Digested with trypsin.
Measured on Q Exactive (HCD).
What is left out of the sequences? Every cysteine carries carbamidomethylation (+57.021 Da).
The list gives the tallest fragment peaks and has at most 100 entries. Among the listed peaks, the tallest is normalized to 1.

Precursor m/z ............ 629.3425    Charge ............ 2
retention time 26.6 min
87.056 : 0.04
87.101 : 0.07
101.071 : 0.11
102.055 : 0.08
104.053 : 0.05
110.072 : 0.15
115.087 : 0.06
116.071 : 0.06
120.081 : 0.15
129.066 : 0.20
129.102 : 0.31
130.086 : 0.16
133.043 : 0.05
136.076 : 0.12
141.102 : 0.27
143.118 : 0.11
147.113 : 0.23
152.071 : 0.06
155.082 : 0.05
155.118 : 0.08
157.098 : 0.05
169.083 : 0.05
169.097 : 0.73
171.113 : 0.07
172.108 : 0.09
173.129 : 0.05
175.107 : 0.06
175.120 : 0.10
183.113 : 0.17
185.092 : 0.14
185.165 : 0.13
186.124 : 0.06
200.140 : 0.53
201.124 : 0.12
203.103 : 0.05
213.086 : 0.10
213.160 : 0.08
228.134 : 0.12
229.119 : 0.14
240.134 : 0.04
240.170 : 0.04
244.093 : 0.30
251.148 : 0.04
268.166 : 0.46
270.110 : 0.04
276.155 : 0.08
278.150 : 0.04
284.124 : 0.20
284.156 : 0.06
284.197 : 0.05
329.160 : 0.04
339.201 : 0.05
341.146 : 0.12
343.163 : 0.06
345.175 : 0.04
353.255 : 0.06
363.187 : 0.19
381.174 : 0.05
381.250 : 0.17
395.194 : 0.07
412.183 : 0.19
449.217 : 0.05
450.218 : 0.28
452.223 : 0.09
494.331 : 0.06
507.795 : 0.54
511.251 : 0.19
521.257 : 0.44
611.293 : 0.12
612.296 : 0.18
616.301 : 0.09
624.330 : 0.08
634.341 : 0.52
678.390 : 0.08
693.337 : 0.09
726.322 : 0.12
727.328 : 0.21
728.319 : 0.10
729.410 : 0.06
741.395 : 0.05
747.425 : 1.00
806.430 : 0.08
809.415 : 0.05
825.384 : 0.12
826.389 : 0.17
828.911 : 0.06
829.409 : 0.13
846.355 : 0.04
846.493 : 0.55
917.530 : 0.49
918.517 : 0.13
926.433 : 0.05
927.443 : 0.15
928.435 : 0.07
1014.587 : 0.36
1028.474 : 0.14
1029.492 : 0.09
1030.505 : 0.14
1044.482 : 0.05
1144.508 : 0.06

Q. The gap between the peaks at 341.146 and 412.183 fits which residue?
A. Spacing 71.037 -> alanine (A), residue mass 71.037.

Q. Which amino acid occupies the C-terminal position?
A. Lysine, written K.

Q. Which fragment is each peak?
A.
  101.07 a2
  102.06 E immonium
  129.07 b2
  129.10 y1-18
  130.09 y1-17
  141.10 internal PA-28
  143.12 internal AV-28
  147.11 y1
  169.10 internal PA
  171.11 internal AV
  185.09 internal DP-28
  185.17 internal VL-28
  213.09 internal DP
  213.16 internal VL
  244.09 b3
  268.17 internal PAV
  270.11 internal GDP
  276.16 y2
  284.12 internal DPA
  284.20 internal AVL
  341.15 b4
  345.18 y3-18
  363.19 y3
  381.25 internal PAVL
  412.18 b5
  450.22 y4
  494.33 internal PAVLI
  507.80 y10^2
  511.25 b6
  521.26 y5
  624.33 b7
  634.34 y6
  729.41 y7-18
  747.43 y7
  846.49 y8
  917.53 y9
  1014.59 y10

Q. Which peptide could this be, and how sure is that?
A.
* AGDPAVLIASSEK: almost certain, 99%

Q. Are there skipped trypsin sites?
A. None.